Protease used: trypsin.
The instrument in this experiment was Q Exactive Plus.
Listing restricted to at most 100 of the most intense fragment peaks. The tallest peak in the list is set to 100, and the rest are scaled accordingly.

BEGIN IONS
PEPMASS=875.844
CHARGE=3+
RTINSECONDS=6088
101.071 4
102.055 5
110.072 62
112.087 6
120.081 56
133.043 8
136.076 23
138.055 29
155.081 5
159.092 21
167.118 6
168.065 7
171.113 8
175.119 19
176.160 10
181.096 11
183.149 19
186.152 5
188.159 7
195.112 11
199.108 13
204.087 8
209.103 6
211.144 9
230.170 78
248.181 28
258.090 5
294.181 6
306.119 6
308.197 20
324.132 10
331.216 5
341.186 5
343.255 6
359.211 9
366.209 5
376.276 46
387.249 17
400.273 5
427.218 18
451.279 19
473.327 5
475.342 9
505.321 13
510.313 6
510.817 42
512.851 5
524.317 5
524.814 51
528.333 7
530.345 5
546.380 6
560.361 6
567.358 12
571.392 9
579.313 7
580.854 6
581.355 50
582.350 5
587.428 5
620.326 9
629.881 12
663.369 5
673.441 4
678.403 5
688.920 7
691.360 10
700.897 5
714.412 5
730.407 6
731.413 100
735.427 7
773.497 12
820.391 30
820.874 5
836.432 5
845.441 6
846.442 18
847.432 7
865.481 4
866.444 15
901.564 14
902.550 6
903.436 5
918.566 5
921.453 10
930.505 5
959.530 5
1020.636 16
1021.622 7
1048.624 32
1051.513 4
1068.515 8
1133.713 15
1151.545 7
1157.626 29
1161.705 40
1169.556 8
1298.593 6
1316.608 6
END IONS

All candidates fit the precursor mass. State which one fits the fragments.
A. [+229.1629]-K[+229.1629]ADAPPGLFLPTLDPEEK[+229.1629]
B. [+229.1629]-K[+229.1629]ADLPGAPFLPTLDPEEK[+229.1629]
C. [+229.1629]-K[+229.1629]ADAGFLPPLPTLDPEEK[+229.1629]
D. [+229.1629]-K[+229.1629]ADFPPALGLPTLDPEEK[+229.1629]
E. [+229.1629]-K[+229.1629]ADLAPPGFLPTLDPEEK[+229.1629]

Option C: [+229.1629]-K[+229.1629]ADAGFLPPLPTLDPEEK[+229.1629]. b and y ions with a match: 12 for A, 12 for B, 18 for C, 12 for D and 12 for E.

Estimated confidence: 99%
Ion assignments:
imm. E: 102.055
imm. F: 120.081
intact tag: 230.170
internal-LPP: 308.197
y(4) 2+: 366.209
y(1): 376.276
b(3) 2+: 387.249
internal-PTLD: 427.218
b(5) 2+: 451.279
y(2): 505.321
b(6) 2+: 524.814
y(8) 2+: 579.313
b(7) 2+: 581.355
b(1): 587.428
b(8) 2+: 629.881
b(9) 2+: 678.403
y(4): 731.413
b(3): 773.497
y(5): 846.442
y(6): 959.530
b(6): 1048.624
a(7): 1133.713
y(8): 1157.626
b(7): 1161.705